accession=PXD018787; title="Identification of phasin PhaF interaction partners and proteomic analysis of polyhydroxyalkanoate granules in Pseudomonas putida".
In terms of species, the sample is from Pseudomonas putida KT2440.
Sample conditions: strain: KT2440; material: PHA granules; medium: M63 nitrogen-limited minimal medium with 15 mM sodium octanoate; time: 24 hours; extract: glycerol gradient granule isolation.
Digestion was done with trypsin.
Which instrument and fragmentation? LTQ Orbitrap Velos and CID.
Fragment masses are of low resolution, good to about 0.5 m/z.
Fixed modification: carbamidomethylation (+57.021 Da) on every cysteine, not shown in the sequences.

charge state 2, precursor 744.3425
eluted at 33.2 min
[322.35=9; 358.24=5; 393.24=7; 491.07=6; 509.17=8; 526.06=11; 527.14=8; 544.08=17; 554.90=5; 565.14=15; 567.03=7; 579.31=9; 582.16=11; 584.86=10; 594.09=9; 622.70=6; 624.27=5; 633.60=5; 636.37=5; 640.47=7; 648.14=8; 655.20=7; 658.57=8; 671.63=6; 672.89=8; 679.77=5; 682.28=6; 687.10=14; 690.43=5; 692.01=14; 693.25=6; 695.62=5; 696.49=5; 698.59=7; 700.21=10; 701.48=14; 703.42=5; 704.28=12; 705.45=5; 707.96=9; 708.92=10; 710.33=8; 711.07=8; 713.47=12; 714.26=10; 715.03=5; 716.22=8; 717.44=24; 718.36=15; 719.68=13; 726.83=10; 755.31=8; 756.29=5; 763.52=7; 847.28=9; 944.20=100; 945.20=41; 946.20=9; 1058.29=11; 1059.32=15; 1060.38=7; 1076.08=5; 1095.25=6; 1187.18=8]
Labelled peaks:
393.24 y(3) +AFR
579.31 y(5) +GE
847.28 y(8) +NPG
944.20 y(9) +P
1058.29 y(10) +N
708.92 y(13)++ +TEQ
544.08 b(5)
755.31 b(7) +PN
1095.25 b(11)
716.22 y(7)-NH3
526.06 b(5)-H2O
624.27 b(6)-NH3
945.20 y(9) M+1
Putative IDs:
1. ATEQNPNPGGEAFR, probability 99%
Elemental formula: C62H94N20O23
Intensity explained: 36%
Bond coverage: 7 of 13
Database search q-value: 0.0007
Protein: Uncharacterized protein (PP_3611, Q88GV6)
Residues: 116-129
Organism: Pseudomonas putida
Neutral mass: 1486.670 Da